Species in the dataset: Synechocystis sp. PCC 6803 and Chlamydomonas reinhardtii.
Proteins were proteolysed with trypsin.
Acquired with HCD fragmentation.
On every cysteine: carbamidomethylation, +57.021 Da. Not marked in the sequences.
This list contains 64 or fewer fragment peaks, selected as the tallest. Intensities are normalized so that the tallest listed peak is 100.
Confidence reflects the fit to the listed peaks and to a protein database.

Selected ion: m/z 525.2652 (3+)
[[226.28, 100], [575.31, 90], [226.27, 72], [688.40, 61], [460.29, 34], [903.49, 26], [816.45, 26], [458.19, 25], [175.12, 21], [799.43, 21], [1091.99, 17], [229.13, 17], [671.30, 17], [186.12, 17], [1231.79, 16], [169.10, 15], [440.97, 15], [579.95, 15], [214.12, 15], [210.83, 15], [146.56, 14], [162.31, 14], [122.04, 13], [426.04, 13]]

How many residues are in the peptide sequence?
14 residues in total.

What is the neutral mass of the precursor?
Computed: 1572.774 Da. Method: (m/z − 1.00728) × 3.

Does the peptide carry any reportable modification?
Nope.

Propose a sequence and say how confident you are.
{"EDNVNVSQIDLTAR": 0.99}

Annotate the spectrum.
{"175.12": "y1", "460.29": "y4", "575.31": "y5", "688.40": "y6", "816.45": "y7", "903.49": "y8", "458.19": "b4", "671.30": "b6", "229.13": "y2-NH3", "799.43": "y7-NH3", "186.12": "int NV-CO", "214.12": "int NV"}

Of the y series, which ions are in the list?
y1, y4, y5, y6, y7 and y8.